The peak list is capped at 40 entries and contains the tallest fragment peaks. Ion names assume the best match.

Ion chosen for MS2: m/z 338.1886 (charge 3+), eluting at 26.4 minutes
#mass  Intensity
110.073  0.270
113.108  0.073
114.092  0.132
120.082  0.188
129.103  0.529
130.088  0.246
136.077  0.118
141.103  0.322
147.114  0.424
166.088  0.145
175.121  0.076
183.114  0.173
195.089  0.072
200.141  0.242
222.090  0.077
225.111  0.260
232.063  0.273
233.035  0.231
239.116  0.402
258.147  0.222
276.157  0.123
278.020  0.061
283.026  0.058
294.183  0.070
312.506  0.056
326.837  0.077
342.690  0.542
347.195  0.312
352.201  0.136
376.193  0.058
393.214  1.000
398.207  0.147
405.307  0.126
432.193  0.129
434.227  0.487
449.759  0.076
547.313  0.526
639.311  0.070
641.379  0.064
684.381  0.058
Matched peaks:
* 147.114 = y1
* 276.157 = y2
* 347.195 = y3
* 434.227 = y4
* 547.313 = y5
* 342.690 = y6 2+
* 393.214 = y7 2+
* 449.759 = y8 2+
* 129.103 = y1-H2O
* 130.088 = y1-NH3
* 258.147 = y2-H2O
* 225.111 = b4-NH3 2+
* 200.141 = a2
* 239.116 = internal TH
* 352.201 = internal LTH
* 110.073 = immonium H
Best candidate: NLTHISAEK (99%)
Modifications: none | Chemical formula: C43H73N13O15 | Calculated monoisotopic mass: 1011.5349 Da | Error: +8.9 ppm | Intensity explained: 67%

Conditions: The sample is from Homo sapiens. Peptide fragmentation: HCD.